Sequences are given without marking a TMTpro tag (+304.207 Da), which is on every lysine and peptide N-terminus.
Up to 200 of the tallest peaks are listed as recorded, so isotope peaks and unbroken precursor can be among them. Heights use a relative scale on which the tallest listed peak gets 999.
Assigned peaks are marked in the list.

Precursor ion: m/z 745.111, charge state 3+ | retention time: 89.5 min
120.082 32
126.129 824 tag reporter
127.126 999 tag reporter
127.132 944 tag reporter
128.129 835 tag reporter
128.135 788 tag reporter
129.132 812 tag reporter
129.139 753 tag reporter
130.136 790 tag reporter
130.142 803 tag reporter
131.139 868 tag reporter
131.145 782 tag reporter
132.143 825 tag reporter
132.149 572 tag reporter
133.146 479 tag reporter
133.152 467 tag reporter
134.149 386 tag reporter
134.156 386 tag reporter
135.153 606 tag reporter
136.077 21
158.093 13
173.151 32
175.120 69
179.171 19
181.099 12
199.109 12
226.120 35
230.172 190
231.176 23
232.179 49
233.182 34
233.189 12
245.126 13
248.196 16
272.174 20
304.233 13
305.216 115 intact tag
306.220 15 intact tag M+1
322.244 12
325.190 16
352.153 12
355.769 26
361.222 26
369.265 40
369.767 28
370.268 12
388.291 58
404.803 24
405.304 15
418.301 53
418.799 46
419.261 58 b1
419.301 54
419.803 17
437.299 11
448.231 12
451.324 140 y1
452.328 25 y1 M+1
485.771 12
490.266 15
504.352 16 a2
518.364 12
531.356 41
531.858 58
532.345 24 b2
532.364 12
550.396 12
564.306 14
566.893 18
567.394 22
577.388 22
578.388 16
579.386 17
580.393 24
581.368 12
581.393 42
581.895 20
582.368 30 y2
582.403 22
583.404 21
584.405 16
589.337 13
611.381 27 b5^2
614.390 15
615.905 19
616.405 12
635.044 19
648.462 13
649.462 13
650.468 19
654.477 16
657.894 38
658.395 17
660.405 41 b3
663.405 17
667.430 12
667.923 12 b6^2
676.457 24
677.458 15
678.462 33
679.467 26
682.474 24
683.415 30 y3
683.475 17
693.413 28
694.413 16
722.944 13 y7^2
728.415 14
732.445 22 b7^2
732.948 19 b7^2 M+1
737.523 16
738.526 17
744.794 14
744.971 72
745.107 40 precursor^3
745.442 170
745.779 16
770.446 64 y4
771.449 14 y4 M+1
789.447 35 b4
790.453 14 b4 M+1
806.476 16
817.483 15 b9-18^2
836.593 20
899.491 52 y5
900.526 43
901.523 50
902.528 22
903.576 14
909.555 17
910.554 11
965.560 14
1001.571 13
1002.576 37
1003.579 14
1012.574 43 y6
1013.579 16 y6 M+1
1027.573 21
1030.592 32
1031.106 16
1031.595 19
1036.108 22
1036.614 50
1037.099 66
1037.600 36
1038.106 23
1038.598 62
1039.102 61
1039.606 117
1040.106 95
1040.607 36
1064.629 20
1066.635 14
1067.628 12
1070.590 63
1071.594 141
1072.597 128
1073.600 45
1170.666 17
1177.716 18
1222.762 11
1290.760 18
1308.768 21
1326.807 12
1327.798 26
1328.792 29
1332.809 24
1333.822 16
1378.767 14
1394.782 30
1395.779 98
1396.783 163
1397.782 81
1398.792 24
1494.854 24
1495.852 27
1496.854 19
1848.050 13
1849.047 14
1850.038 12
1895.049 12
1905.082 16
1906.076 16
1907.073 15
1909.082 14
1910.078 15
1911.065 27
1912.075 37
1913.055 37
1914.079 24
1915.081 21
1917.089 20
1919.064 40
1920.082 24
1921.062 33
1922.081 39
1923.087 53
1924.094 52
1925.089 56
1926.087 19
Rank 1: NLQEKLESTMK
Confidence: 0.99
Monoisotopic mass: 2232.2969 Da
Intensity explained: 74%
Backbone bonds with an ion: 10 of 10
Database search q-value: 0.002
Protein match: Inositol 1,4,5-trisphosphate-gated calcium channel ITPR1 (Itpr1, P11881)
Taxon: Mus musculus

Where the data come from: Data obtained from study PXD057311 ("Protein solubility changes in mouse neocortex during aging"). The sample is from Mus musculus. Sample conditions: run type: fraction series; material: neocortex; fraction: basic pH fraction 20. Proteins were cut into peptides with trypsin. Spectra were acquired by HCD fragmentation; the instrument was Orbitrap Exploris 480.